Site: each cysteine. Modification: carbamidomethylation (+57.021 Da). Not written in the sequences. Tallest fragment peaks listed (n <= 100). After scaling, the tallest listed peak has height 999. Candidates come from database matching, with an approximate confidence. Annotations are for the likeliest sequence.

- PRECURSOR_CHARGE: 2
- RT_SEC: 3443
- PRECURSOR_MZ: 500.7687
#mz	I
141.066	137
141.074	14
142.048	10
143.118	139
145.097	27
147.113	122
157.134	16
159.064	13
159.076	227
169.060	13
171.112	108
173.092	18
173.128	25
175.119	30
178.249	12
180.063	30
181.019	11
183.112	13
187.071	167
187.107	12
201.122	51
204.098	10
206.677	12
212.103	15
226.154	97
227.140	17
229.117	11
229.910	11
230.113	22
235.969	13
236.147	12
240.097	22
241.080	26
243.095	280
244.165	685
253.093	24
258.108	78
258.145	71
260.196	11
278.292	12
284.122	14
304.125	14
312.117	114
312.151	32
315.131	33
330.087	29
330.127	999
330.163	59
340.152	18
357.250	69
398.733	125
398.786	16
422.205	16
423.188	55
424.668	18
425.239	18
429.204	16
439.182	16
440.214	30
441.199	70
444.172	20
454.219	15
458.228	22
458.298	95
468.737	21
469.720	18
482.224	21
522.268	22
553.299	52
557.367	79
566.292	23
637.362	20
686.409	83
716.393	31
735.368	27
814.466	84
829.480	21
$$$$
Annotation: 147.113 [y1] | 244.165 [y2] | 357.250 [y3] | 458.298 [y4] | 557.367 [y5] | 686.409 [y6] | 814.466 [y7] | 187.071 [b2] | 315.131 [b3] | 444.172 [b4] | 226.154 [y2-H2O] | 227.140 [y2-NH3] | 398.733 [y7-H2O²⁺] | 169.060 [b2-H2O] | 159.076 [a2] | 330.163 [int. EVT]
Assignment: GEQEVTIPK
Confidence: 0.99
Modifications: none
Theoretical neutral mass: 999.5237 Da
Precursor error: -0.8 ppm
Matched intensity: 39%
Cleavages seen: 7 of 8
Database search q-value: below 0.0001
From protein: tRNA pseudouridine synthase B (truB, Q6MMS4)
Taxon: Bdellovibrio bacteriovorus
Measured neutral mass: 999.523 Da
Order not fixed by the main ion series: G1-E2

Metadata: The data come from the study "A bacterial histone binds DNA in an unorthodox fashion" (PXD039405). Experimental condition: organism: Bdellovibrio bacteriovorus; material: cells; extract: whole cell extract; method: Q Exactive, HCD, 120 min gradient. The proteins had been digested by trypsin. Fragmentation was done with HCD.